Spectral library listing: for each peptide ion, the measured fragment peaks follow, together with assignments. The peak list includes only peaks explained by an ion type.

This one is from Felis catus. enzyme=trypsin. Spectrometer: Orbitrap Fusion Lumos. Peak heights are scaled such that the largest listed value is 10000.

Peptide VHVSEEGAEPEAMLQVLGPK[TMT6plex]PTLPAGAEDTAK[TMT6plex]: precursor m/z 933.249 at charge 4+
169.097  1179 (int. PA)
226.119  1191 (int. PAG)
227.103  2747 (int. EP)
230.170  3628 (tag ion)
237.135  3247 (b2+)
242.150  1226 (int. LQ)
298.140  3792 (int. AEP)
336.204  2134 (b3+)
376.276  4280 (y1+)
447.314  2729 (y2+)
455.319  1995 (int. PK[TMT6plex])
512.340  3762 (int. GPK[TMT6plex])
544.792  1183 (y9++)
548.361  3694 (y3+)
552.279  1193 (b5+)
618.281  3687 (b12++)
625.426  1655 (int. LGPK[TMT6plex])
663.388  3801 (y4+)
670.324  1691 (int. PEAMLQ)
681.318  1388 (b6+)
683.802  1497 (b13++)
792.430  2434 (y5+)
809.378  2944 (b8+)
863.463  1089 (y6+)
920.487  2698 (y7+)
927.541  5967 (y14++)
938.421  10000 (b9+)
956.052  9307 (y15++)
991.525  1237 (y8+)
1012.593  4580 (y16++)
1062.129  1986 (y17++)
1062.633  2844 (y17++ iso1)
1088.579  8286 (y9+)
1235.552  3699 (b12+)
1366.592  2578 (b13+)
1399.761  3503 (y12+)
Probability: 0.99

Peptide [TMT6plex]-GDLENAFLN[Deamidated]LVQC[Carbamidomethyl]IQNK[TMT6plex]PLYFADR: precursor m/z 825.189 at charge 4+
120.081  9419 (imm(F))
175.119  2333 (y1+)
228.135  1311 (int. VQ)
230.170  3108 (tag ion)
376.186  1627 (int. FLN[Deamidated])
402.218  1497 (b2+)
515.303  2429 (b3+)
644.345  2915 (b4+)
671.314  1217 (y5+)
740.909  2656 (y10++)
758.388  7104 (b5+)
797.453  2169 (y11++)
801.432  1205 (a6+)
829.425  10000 (b6+)
877.464  1705 (y12++)
881.451  3582 (y7+)
932.487  1328 (y13-H2O++)
932.989  2915 (y13-NH3++)
941.495  6201 (y13++)
976.493  4358 (b7+)
991.030  2849 (y14++)
1089.579  1378 (b8+)
1105.086  2881 (y16++)
1105.587  5425 (y16++ iso1)
1161.625  1658 (y17++)
1162.124  2910 (y17++ iso1)
1204.604  3816 (b9+)
Probability: 0.98

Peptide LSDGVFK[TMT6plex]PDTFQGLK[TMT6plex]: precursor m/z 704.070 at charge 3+
120.081  2690 (imm(F))
173.128  1370 (a2+)
201.123  948 (b2+)
213.087  813 (int. PD)
230.170  9717 (tag ion)
260.087  1024 (int. SDG)
272.125  888 (int. DGV)
296.124  1113 (int. PDT-H2O)
314.134  1437 (int. PDT)
359.155  1040 (int. SDGV)
376.276  6782 (y1+)
489.360  2334 (y2+)
505.334  4167 (int. FK[TMT6plex])
546.381  10000 (y3+)
656.430  1148 (y4-H2O+)
657.416  1456 (y4-NH3+)
661.422  1186 (int. GVFK[TMT6plex])
674.440  4570 (y4+)
717.416  1746 (int. FK[TMT6plex]PD)
746.451  4612 (y9++)
819.985  5498 (y10++)
821.508  2051 (y5+)
869.519  897 (y11++)
898.031  1978 (y12++)
922.554  2820 (y6+)
955.542  2004 (y13++)
976.567  2430 (b7+)
999.057  1150 (y14++)
1037.588  864 (y7+)
1134.636  7588 (y8+)
Probability: 0.99

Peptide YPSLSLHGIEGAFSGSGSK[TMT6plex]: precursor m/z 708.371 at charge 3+
110.071  3815 (imm(H))
120.081  6061 (imm(F))
136.075  4296 (imm(Y))
230.170  8960 (tag ion)
376.276  10000 (y1+)
463.309  3343 (y2+)
520.330  6453 (y3+)
549.283  1421 (b10++)
577.795  2438 (b11++)
607.362  4855 (y4+)
664.383  5817 (y5+)
733.402  1734 (y6-H2O+)
751.415  7928 (y6+)
898.483  1701 (y7+)
1154.586  1500 (b11+)
1225.617  2572 (b12+)
1372.678  1410 (b13+)
Probability: 0.99